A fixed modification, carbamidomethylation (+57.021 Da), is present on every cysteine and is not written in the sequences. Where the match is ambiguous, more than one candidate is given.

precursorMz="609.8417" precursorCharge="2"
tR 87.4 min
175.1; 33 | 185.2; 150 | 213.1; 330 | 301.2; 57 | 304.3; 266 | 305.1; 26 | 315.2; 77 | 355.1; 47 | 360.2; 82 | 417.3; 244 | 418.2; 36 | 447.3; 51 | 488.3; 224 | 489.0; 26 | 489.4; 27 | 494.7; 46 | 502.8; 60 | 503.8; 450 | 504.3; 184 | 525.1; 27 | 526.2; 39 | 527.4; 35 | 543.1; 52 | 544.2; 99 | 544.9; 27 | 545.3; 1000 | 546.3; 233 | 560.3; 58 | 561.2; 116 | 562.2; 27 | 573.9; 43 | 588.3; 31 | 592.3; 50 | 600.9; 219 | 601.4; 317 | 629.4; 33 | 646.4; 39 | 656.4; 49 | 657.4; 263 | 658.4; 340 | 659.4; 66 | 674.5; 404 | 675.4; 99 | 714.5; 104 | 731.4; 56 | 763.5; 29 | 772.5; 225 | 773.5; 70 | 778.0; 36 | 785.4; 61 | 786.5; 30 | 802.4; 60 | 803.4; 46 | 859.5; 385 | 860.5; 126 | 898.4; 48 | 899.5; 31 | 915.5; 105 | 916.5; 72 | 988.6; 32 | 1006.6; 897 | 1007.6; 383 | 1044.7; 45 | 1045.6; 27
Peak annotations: y(1)+ +R at 175.1, y(2)+ +E at 304.3, y(3)+ +I at 417.3, y(4)+ +A at 488.3, y(5)+ +G at 545.3, y(6)+ +L at 658.4, y(7)+ +N at 772.5, y(8)+ +S at 859.5, y(9)+ +F at 1006.6, y(9)++ at 503.8, b(2)+ +VL at 213.1, b(3)+ +F at 360.2, b(4)+ +S at 447.3, b(5)+ +N at 561.2, b(6)+ +L at 674.5, b(7)+ +G at 731.4, b(8)+ +A at 802.4, b(9)+ +I at 915.5, b(10)+ +E at 1044.7, y(9)-H2O+ at 988.6, b(5)-NH3+ at 544.2, b(6)-H2O+ at 656.4, b(6)-NH3+ at 657.4, b(7)-NH3+ at 714.5, b(8)-NH3+ at 785.4, a(2)+ at 185.2, a(6)+ at 646.4, precursor-H2O++ at 600.9, y(3)+ isotope at 418.2, y(5)+ isotope at 546.3, b(5)+ isotope at 562.2, y(6)+ isotope at 659.4, b(6)+ isotope at 675.4, y(7)+ isotope at 773.5, b(8)-NH3+ isotope at 786.5, y(8)+ isotope at 860.5, b(9)+ isotope at 916.5, y(9)+ isotope at 1007.6, b(10)+ isotope at 1045.6
Assignment: VLFSNLGAIER (0.99)
Modifications: none
Chemical formula: C55H91N15O16
Bond coverage: 9 of 10
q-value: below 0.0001
Protein's organism: Prymnesium parvum

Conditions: In terms of species, the sample is from Prymnesium parvum. Sample conditions: strain: 12B1; material: lyophilized cell pellet; extract: tryptic peptides (urea/SDS lysate). Digest: trypsin. The instrument was Orbitrap Fusion, and the fragmentation method was CID. Fragment masses are of low resolution, good to about 0.5 m/z.